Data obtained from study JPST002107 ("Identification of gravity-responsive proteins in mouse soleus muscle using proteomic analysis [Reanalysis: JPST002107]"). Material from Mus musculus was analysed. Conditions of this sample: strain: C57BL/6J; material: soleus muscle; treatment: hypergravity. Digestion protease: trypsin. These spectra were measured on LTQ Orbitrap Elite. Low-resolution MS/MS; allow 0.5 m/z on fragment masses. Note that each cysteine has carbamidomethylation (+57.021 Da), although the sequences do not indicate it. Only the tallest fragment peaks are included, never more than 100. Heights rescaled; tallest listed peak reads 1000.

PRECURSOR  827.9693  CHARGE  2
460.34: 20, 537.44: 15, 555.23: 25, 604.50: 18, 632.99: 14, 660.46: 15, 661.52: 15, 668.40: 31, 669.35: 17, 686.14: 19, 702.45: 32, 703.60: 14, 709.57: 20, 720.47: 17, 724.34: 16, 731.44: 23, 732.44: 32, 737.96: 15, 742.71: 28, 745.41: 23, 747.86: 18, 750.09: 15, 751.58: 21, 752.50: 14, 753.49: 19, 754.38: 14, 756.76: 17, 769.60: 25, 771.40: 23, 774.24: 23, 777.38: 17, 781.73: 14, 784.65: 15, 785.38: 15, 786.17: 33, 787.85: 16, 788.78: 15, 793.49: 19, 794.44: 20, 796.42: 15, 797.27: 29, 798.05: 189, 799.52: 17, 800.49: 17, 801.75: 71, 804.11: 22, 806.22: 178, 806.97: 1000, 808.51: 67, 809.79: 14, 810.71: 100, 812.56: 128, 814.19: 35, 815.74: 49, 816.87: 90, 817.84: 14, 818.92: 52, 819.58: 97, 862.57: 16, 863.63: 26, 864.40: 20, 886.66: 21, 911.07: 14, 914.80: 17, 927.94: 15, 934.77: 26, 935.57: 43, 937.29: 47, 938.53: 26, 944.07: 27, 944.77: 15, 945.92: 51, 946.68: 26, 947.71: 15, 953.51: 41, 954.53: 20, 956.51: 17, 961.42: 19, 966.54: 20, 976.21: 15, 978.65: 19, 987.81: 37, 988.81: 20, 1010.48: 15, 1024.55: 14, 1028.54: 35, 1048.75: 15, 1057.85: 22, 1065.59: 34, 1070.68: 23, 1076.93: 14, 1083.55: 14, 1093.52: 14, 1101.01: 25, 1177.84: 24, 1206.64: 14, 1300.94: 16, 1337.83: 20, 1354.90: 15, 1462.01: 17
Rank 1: HGCTVLTALGTILK[Carbamyl]K
Assignment confidence: moderate, 70%
Also possible: HGCTVLTALGTILKK[Carbamyl] [very low, 15%]
The doubt is over which residue is modified.
Species: Mus musculus; Neutral mass: 1653.924 Da
Labelled peaks (first sequence): [(702.45, "y6"), (815.74, "y7"), (886.66, "y8"), (987.81, "y9"), (555.23, "b5"), (668.40, "b6"), (769.60, "b7"), (953.51, "b9"), (1337.83, "b13"), (935.57, "b9-H2O"), (812.56, "a8"), (669.35, "b6+i"), (703.60, "y6+i"), (954.53, "b9+i"), (988.81, "y9+i")]